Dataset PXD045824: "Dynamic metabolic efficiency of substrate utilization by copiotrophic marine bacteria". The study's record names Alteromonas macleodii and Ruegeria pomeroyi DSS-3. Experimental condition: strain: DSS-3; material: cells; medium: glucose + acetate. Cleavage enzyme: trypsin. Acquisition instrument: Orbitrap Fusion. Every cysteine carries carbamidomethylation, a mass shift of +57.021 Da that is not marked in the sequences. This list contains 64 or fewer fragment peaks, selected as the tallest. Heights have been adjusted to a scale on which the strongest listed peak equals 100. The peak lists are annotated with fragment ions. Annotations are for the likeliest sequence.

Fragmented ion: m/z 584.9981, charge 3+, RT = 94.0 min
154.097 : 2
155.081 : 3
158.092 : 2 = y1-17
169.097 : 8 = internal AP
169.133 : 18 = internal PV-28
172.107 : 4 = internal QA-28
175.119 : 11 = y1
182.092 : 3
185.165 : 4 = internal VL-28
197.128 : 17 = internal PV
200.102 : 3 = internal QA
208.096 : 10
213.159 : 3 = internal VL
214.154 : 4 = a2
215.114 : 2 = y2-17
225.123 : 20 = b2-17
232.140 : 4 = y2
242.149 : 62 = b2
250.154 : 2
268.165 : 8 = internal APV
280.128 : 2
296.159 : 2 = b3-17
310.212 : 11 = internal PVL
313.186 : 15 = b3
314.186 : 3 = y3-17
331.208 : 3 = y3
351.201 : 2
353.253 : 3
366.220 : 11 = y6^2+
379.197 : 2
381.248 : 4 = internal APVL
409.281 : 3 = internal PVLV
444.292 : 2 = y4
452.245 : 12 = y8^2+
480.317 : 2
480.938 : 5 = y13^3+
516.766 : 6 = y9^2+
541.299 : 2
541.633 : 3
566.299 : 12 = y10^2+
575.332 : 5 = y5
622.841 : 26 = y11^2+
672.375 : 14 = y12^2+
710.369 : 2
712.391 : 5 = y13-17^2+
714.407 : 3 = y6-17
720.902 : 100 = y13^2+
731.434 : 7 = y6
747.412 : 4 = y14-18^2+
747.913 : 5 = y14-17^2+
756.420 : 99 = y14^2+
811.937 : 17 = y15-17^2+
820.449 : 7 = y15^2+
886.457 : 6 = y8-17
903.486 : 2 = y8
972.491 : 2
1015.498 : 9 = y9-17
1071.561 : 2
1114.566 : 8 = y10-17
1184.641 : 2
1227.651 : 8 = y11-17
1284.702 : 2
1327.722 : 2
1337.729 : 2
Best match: LQAPVLVEGDRMIVGR
Posterior probability: 99%
Modifications: none; Formula: C76H133N23O22S; Calculated mass: 1751.9716 Da; Matched intensity: 92%; Bond coverage: 14 of 15; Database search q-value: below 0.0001; Organism: Ruegeria pomeroyi